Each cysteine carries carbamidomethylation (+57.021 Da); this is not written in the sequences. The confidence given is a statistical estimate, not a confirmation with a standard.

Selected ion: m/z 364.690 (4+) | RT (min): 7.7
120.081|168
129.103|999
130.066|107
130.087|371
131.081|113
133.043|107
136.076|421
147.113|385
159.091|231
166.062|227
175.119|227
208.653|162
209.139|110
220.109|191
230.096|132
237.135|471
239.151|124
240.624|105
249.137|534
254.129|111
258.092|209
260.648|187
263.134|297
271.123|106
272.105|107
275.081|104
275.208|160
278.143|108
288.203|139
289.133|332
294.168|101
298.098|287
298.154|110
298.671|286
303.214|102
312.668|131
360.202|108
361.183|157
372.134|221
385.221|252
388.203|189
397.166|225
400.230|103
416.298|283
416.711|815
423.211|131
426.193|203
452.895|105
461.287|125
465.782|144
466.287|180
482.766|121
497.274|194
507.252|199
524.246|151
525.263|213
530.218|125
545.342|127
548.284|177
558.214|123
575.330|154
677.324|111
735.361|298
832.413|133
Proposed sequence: VHCKVPCNWKK
Conf.: 99%
Close rivals: nothing close
Mods: only the fixed ones
Formula: C64H102N20O15S2
Calculated monoisotopic mass: 1454.7275 Da
Share of listed intensity explained: 48%
Order not shown by the fragments: none
Peak labels: y1 147.113; y2 275.208; y3 461.287; y4 575.330; y5 735.361; y6 832.413; y6++ 416.711; y6+++ 278.143; y10+++ 452.895; b2 237.135; b3 397.166; b4 525.263; b4++ 263.134; b5++ 312.668; y1-H2O 129.103; y1-NH3 130.087; b4-H2O 507.252; b4-H2O++ 254.129; a2 209.139; int(PCN) 372.134; int(CKV) 388.203; int(HCK) 426.193; int(PCNW) 558.214; immonium C(cam) 133.043; immonium W 159.091
Probable second peptide in the scan: VREYELRK, charge 3, m/z 364.88; its peaks: y2 303.214; b3 385.221; y3 416.298; y4 545.342; b4 548.284; b5 677.324

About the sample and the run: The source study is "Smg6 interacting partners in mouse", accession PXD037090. The sample derives from Mus musculus. Recorded for this sample: material: testis lysate; treatment: immunoprecipitation with anti-SMG7. enzyme=trypsin. Acquisition details: instrument LTQ Orbitrap Elite, fragmentation HCD.